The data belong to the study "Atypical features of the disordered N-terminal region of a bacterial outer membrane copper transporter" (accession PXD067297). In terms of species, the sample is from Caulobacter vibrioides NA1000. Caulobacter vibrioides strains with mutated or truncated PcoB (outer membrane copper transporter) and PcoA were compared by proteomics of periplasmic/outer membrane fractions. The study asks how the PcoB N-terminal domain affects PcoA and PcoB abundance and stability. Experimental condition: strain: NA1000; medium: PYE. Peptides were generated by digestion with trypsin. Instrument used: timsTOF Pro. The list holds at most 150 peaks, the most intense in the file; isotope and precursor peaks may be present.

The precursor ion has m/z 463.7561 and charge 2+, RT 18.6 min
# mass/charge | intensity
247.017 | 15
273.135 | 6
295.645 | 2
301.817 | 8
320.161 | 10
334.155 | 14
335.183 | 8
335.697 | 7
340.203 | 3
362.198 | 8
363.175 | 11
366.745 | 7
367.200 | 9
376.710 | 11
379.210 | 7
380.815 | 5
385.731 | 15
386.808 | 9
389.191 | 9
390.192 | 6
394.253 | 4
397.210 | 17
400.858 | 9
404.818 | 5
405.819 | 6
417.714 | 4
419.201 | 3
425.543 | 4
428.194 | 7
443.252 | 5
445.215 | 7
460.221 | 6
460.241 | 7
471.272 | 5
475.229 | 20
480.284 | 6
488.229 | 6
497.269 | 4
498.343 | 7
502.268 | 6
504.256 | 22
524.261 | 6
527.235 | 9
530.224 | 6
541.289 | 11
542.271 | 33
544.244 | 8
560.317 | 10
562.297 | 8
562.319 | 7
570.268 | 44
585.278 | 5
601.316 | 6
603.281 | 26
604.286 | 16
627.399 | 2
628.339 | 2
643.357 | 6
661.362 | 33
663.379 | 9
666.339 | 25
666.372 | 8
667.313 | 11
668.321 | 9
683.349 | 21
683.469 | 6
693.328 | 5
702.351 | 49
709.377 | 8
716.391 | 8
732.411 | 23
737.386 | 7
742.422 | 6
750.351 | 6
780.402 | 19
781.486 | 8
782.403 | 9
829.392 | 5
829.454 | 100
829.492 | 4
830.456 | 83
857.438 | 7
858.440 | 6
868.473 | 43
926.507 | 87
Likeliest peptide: PPATHYLK
Match confidence: secure
Modifications: none
Molecular formula: C44H67N11O11
Share of listed intensity explained: 42%
Backbone bonds with an ion: 7 of 7
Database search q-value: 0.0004
Protein match: Large ribosomal subunit protein uL11 (rplK, B8H0P4)
Residues: 74-81
Species: Caulobacter vibrioides
Peptide ends: one end was not made by the enzyme
Stretches of unproven order: none
Ions assigned: 829.454: y7; 926.507: precursor; 830.456: y7 isotope; 570.268: internal-PATHY; 661.362: y5; 732.411: y6; 504.256: b5; 683.349: internal-PATHYL; 780.402: b7; 667.313: b6; 560.317: y4; 367.200: b4; 668.321: b6 isotope; 643.357: y5-H2O